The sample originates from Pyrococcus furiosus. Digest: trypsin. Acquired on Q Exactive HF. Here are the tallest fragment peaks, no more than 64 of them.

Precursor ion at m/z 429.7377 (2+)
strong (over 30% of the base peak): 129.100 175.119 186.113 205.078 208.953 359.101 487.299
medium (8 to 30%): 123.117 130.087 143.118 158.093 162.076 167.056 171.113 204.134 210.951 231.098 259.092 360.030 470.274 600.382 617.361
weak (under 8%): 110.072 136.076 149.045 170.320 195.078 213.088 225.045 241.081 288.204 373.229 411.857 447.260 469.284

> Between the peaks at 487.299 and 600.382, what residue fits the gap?
The gap equals 113.083 and corresponds to leucine or isoleucine (L/I), which has a residue mass of 113.084.

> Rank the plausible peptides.
EEIQALR
P(correct): 0.98

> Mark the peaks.
158.093 (y(1)-NH3); 175.119 (y(1)); 231.098 (a(2)); 241.081 (b(2)-H2O); 259.092 (b(2)); 288.204 (y(2)); 470.274 (y(4)-NH3); 487.299 (y(4)); 600.382 (y(5))

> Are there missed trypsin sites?
No, none.